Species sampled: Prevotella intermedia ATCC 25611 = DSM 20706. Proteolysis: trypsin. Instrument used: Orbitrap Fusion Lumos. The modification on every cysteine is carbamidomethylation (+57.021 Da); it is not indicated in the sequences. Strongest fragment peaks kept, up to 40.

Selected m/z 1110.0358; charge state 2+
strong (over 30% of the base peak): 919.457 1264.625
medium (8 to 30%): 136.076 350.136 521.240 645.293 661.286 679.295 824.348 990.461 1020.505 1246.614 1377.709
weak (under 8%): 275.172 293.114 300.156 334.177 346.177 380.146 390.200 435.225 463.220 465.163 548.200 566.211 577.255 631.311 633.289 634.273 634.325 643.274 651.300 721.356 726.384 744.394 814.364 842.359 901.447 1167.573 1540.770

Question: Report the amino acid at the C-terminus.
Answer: That is lysine (K).

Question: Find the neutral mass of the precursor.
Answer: It is 2218.057 Da, since (m/z − 1.00728) × 2 gives that value.

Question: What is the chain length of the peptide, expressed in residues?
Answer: 20 residues in total.

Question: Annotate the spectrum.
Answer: 275.172 [y3 +GAK]; 390.200 [y4 +D]; 521.240 [y5 +M]; 634.325 [y6 +I]; 721.356 [y7 +S]; 919.457 [y9 +PT]; 1020.505 [y10 +T]; 1167.573 [y11 +F]; 1264.625 [y12 +P]; 1377.709 [y13 +I]; 1540.770 [y14 +Y]; 380.146 [b3 +TN[+0.9840]Y]; 566.211 [b5 +EG]; 679.295 [b6 +L]; 842.359 [b7 +Y]; 901.447 [y9-18]; 1246.614 [y12-18]; 548.200 [b5-18]; 661.286 [b6-18]; 824.348 [b7-18]; 651.300 [a6]; 814.364 [a7]; 293.114 [internal YE]; 300.156 [internal EGL]; 334.177 [internal GLY]; 346.177 [internal PFT]; 350.136 [internal YEG]; 463.220 [internal YEGL]; 465.163 [internal N[+0.9840]YEG]; 631.311 [internal PFTPTS]; 645.293 [internal PTSIMD]; 136.076 [immonium Y]

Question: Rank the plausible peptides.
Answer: TN[+0.9840]YEGLYIPFTPTSIMDGAK - probable, 95%